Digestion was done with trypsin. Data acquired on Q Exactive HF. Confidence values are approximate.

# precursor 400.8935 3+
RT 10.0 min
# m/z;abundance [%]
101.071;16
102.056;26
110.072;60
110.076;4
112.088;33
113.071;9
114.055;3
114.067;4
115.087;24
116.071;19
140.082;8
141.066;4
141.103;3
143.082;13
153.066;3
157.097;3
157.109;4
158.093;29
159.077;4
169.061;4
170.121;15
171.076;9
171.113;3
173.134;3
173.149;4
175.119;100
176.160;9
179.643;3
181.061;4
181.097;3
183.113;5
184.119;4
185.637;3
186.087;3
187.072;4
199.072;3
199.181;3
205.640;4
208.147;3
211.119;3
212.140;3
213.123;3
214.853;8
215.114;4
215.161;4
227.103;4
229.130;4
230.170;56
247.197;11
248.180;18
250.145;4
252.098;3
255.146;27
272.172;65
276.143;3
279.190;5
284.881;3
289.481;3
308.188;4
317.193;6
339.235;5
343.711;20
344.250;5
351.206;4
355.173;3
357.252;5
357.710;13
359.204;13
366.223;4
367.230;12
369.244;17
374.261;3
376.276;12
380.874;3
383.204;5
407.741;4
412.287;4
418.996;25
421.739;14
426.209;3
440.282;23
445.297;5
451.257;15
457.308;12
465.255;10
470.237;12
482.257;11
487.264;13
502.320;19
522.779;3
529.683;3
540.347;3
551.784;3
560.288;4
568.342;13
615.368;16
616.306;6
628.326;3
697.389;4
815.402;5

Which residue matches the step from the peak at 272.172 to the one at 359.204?
Taking the difference yields 87.032, in agreement with serine (S), residue mass 87.032.

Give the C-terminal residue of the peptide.
Arginine, written R.

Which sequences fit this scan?
(tmt)-RAQEQSPR [99%]

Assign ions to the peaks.
y_1 175.119; y_2 272.172; y_3 359.204; y_4 487.264; y_5 616.306; y_7 815.402; b_2 457.308; b_4++ 357.710; b_5++ 421.739; b_6++ 465.255; y_1-H2O 157.109; y_1-NH3 158.093; y_2-NH3 255.146; y_4-NH3 470.237; b_2-NH3 440.282; b_3-NH3 568.342; b_4-NH3 697.389; imm. Q 101.071; imm. E 102.056; imm. R-NH3 112.088; intact tag 230.170

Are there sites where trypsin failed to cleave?
Uncut after R1; total 1.

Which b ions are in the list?
b2, b4, b5 and b6.

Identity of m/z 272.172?
The ion at m/z 272.172 is y_2, corresponding to the last 2 residues (PR), charge 1+.

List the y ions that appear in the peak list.
y1, y2, y3, y4, y5 and y7.